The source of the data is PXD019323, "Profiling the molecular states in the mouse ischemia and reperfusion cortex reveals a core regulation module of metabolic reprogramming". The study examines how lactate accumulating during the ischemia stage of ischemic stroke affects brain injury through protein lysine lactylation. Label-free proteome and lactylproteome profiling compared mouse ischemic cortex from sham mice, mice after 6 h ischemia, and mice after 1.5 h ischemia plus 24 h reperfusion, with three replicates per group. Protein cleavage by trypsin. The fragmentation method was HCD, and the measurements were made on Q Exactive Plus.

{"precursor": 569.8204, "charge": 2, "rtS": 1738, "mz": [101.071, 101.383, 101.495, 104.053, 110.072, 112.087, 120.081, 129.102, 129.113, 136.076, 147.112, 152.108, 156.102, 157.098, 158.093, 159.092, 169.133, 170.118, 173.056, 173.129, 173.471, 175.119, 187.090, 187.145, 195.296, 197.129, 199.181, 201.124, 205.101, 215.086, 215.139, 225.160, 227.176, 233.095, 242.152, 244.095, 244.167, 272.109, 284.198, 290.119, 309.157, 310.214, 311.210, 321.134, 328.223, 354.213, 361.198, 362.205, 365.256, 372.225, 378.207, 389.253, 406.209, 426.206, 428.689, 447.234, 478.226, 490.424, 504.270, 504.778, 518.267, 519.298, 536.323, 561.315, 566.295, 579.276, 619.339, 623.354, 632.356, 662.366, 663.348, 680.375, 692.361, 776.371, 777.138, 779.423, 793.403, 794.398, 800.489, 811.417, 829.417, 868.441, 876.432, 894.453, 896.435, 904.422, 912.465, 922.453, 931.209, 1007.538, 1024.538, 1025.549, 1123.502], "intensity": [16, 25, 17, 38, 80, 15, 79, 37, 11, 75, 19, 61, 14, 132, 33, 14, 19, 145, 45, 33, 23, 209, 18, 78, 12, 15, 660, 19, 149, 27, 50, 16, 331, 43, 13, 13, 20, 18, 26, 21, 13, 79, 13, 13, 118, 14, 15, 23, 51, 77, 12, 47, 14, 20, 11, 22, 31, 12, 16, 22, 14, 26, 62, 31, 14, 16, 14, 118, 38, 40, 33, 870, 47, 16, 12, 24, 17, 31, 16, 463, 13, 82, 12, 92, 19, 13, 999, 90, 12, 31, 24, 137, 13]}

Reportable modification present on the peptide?
Yes - hydroxyisobutyrylation on K8.

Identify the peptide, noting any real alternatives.
LLTMGSFK[hydroxyisobutyryl]R
Confidence: 0.90
Other contenders: n/a

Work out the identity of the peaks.
104.053 [imm M], 112.087 [imm R-NH3], 120.081 [imm F], 129.113 [imm R], 158.093 [y1-NH3], 175.119 [y1], 187.145 [int. LT-CO], 197.129 [int. LT-H2O], 199.181 [a2], 205.101 [int. TM-CO], 215.086 [int. TM-H2O], 215.139 [int. LT], 227.176 [b2], 233.095 [int. TM], 272.109 [int. TMG-H2O], 290.119 [int. TMG], 310.214 [b3-H2O], 328.223 [b3], 372.225 [y2-NH3], 389.253 [y2], 406.209 [y6++], 504.270 [y8-H2O++], 519.298 [y3-NH3], 536.323 [y3], 623.354 [y4], 662.366 [y5-H2O], 663.348 [y5-NH3], 680.375 [y5], 793.403 [y6-H2O], 811.417 [y6], 894.453 [y7-H2O], 912.465 [y7], 1007.538 [y8-H2O], 1025.549 [y8]

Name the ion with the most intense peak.
It is y7 at m/z 912.465: the last 7 residues (TMGSFKR), charge 1+.

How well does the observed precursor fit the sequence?
The calculated m/z equals 569.8181; accordingly, the error equals +4.1 ppm.

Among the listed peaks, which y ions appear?
y1, y2, y3, y4, y5, y6, y7 and y8.

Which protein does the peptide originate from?
Voltage-dependent calcium channel subunit alpha-2/delta-3 (Cacna2d3, Q9Z1L5), residues 889 to 897.